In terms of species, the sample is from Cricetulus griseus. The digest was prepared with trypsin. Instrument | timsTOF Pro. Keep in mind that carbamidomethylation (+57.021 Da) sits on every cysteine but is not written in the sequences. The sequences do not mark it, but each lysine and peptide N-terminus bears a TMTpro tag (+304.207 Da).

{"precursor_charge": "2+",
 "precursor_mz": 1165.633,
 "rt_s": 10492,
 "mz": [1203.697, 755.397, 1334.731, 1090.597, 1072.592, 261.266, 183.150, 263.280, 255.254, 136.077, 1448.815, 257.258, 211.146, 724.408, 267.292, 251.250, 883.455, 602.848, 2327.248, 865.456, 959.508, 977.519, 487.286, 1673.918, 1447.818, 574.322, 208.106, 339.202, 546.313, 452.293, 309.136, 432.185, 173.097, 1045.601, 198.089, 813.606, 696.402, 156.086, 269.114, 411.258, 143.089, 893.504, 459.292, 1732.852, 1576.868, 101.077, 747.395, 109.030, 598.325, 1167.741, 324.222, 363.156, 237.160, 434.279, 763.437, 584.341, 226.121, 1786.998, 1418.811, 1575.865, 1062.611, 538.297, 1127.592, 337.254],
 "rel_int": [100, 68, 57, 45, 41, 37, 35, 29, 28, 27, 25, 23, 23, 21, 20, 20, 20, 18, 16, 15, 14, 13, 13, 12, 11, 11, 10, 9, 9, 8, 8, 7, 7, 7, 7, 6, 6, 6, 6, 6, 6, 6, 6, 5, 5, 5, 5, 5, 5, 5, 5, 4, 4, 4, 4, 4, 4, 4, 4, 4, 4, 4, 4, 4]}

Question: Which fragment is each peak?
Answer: 269.11 is y(2); 432.19 is y(3); 755.40 is y(6); 883.46 is y(7); 1127.59 is y(9); 977.52 is b(6); 1090.60 is b(7); 1203.70 is b(8); 1334.73 is b(9); 1447.82 is b(10); 1575.87 is b(11); 865.46 is y(7)-H2O; 959.51 is b(6)-H2O; 1072.59 is b(7)-H2O; 1062.61 is a(7); 183.15 is int PI-CO; 211.15 is int PI; 339.20 is int IQP; 574.32 is int PILYS; 136.08 is immonium Y; 1576.87 is b(11) isotope

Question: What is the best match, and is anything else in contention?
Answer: QDLTQSLIMIQPILYSY
Confidence in the match: secure, 99%
Other possibilities: none found